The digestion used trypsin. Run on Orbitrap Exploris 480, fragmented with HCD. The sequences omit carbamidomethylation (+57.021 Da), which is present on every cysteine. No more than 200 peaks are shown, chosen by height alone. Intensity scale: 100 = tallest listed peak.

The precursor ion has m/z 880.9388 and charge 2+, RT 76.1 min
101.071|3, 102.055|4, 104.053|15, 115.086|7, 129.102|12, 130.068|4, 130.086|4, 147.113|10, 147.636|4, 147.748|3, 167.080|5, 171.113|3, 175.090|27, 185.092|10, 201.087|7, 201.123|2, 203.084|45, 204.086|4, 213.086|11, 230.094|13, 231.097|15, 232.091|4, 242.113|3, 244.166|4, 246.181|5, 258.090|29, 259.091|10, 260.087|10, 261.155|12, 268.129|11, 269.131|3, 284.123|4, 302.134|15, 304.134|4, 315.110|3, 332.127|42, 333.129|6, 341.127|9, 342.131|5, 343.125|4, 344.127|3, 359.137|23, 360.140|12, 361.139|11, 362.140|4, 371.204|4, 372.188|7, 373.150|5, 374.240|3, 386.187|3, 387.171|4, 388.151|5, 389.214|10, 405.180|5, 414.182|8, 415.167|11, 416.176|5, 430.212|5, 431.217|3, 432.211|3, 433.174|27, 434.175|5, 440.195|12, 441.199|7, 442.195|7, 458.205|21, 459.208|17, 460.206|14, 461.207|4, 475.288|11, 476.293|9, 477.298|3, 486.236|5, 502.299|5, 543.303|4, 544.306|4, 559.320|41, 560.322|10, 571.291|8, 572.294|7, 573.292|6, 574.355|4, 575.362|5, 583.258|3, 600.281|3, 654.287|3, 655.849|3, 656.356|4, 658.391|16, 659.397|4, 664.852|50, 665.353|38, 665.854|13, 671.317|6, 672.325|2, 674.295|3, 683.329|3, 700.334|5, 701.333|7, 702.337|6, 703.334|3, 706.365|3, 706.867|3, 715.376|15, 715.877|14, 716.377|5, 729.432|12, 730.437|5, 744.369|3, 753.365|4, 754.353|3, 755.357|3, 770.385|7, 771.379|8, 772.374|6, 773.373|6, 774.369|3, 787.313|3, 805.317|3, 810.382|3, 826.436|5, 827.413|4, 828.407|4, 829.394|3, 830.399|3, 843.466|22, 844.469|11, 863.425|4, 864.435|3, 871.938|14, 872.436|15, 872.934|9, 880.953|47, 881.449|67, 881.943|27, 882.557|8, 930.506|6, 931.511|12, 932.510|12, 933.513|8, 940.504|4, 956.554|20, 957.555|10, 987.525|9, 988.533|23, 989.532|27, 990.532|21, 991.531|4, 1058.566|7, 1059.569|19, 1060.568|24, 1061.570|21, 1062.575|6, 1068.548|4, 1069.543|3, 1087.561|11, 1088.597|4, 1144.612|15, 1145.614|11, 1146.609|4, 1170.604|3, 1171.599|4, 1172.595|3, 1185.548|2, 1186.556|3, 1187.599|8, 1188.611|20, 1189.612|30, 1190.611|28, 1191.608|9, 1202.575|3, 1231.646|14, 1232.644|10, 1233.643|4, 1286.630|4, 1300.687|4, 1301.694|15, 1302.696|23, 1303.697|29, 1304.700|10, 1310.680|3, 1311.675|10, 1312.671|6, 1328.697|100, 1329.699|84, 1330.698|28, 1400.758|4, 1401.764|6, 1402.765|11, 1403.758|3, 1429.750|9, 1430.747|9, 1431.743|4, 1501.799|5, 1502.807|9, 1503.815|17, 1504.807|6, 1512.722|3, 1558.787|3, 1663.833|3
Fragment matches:
- Q immonium, 101.071
- E immonium, 102.055
- M immonium, 104.053
- y1-H2O, 129.102
- y1-NH3, 130.086
- y1, 147.113
- int. PS-H2O, 167.080
- int. AV, 171.113
- a2, 175.090
- int. PS, 185.092
- int. AE, 201.087
- b2, 203.084
- b2 isotope, 204.086
- int. ET-H2O, 213.086
- int. ET, 231.097
- int. PSG, 242.113
- y2, 261.155
- int. AET-H2O, 284.123
- int. AET, 302.134
- a3, 304.134
- b3, 332.127
- b3 isotope, 333.129
- y3-H2O, 371.204
- y3-NH3, 372.188
- y3, 389.214
- a4, 405.180
- b4-H2O, 415.167
- int. MLNA, 430.212
- int. MLNA isotope, 431.217
- b4, 433.174
- b4 isotope, 434.175
- int. PSGML, 486.236
- y4, 502.299
- y5, 559.320
- y5 isotope, 560.322
- int. PSGMLN, 600.281
- y13-H2O++, 655.849
- y6, 658.391
- y6 isotope, 659.397
- y13++, 664.852
- y13++ isotope, 665.353
- y13++ 2nd isotope, 665.854
- y14-H2O++, 706.365
- y14-NH3++, 706.867
- y14++, 715.376
- y14++ isotope, 715.877
- y14++ 2nd isotope, 716.377
- y15-NH3++, 771.379
- b8-H2O, 787.313
- b8, 805.317
- y8-NH3, 826.436
- y8, 843.466
- y8 isotope, 844.469
- precursor-H2O++, 871.938
- precursor-H2O++ isotope, 872.436
- precursor-H2O++ 2nd isotope, 872.934
- y9, 956.554
- y9 isotope, 957.555
- y11, 1144.612
- y11 isotope, 1145.614
- y11 2nd isotope, 1146.609
- y12, 1231.646
- y12 isotope, 1232.644
- y12 2nd isotope, 1233.643
- y13-H2O, 1310.680
- y13-NH3, 1311.675
- y13-NH3 isotope, 1312.671
- y13, 1328.697
- y13 isotope, 1329.699
- y13 2nd isotope, 1330.698
- y14, 1429.750
- y14 isotope, 1430.747
- y14 2nd isotope, 1431.743
- y15, 1558.787
Call: MAETPSGMLNAVGLQNK
How sure: very strong, 99%
Other possibilities: n/a
Modified residues: none; Molecular formula: C73H125N21O25S2; Monoisotopic mass: 1759.8597 Da; Backbone bonds with an ion: 13 of 16; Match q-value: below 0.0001; Precursor neutral mass: 1759.863 Da; Order not fixed by the main ion series: M1-A2, G7-M8, N10-A11